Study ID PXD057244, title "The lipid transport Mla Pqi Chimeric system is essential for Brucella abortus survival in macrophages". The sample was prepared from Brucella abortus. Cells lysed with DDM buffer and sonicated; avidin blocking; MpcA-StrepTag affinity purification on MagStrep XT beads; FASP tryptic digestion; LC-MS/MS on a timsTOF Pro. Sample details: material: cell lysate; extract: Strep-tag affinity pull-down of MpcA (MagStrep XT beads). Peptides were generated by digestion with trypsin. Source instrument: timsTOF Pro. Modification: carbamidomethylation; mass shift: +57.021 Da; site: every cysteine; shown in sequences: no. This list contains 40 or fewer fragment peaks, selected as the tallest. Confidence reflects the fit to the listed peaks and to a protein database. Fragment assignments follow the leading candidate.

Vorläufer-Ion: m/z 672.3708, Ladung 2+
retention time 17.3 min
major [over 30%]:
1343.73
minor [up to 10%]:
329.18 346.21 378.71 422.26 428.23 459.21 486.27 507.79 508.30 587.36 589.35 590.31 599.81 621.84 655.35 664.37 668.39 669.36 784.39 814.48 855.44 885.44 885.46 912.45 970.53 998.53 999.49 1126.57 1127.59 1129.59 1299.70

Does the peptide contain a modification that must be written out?
Negative.

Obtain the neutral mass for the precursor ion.
1342.727 Da, found by subtracting 1.00728 from the m/z and multiplying the difference by 2.

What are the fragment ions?
m/z 1343.73: p
m/z 998.53: b9
m/z 885.44: b8
m/z 1129.59: y10
m/z 814.48: y7
m/z 1126.57: b10
m/z 970.53: a9
m/z 621.84: y11++
m/z 329.18: y3-NH3
m/z 459.21: b4
m/z 587.36: y5
m/z 507.79: y9++
m/z 346.21: y3
m/z 590.31: b11-H2O++

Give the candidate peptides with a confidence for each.
  TLDEARAQLQAK | very high

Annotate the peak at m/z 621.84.
The ion observed at m/z 621.84 is y11++. It represents the last 11 residues (LDEARAQLQAK), charge 2+.

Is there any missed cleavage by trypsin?
Total missed: 1 (after R6).